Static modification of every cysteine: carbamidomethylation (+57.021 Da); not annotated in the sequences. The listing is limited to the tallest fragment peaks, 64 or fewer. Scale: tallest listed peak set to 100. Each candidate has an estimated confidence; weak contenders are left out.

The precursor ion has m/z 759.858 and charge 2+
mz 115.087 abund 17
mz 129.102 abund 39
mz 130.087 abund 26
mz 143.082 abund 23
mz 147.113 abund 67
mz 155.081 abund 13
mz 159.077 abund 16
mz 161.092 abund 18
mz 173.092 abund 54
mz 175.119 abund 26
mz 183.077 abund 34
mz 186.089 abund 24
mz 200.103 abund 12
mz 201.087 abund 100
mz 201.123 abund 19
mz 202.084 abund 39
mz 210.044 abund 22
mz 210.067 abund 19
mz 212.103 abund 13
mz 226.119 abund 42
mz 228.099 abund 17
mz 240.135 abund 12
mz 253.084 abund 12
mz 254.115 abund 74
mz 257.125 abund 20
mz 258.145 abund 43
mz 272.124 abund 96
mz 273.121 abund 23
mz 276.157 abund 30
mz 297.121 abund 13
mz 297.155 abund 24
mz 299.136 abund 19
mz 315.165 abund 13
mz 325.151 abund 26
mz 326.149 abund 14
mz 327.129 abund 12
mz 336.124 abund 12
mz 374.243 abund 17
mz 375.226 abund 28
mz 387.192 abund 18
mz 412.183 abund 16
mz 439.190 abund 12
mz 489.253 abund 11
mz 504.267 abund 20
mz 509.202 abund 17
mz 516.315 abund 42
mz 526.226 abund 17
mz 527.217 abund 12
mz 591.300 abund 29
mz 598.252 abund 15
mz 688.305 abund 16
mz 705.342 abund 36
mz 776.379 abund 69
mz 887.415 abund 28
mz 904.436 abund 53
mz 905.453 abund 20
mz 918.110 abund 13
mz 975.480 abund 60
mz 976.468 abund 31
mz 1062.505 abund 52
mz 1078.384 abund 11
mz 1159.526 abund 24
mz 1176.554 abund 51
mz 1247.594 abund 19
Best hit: EAAANSAQANSEVEK
Certainty: firm, 99%
Lower-ranked matches: none
Modified residues: none; Calculated mass: 1517.6958 Da; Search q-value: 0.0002; Source protein: Protein Phosphatase Four Regulatory subunit (ppfr-2, P91198); Location: 114-128; Residues the ladder does not order: E1-A2
Fragment matches:
mz,ion
115.087,internal AA-CO
129.102,y1-H2O
130.087,y1-NH3
143.082,internal AA
147.113,y1
159.077,internal SA
173.092,a2
183.077,b2-H2O
186.089,internal AN
200.103,internal AQ
201.087,b2
202.084,internal NS
254.115,b3-H2O
257.125,internal AAN
258.145,y2-H2O
272.124,b3
273.121,internal ANS
276.157,y2
325.151,b4-H2O
375.226,y3
439.190,b5-H2O
504.267,y4
526.226,b6-H2O
527.217,b6-NH3
591.300,y5
598.252,b7-NH3
705.342,y6
776.379,y7
887.415,y8-NH3
904.436,y8
975.480,y9
1062.505,y10
1159.526,y11-NH3
1176.554,y11
1247.594,y12

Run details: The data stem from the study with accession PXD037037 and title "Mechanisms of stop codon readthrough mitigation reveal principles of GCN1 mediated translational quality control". The study covers Caenorhabditis elegans and Homo sapiens. Digested with trypsin. Spectra were acquired by HCD fragmentation; the instrument was Q Exactive HF.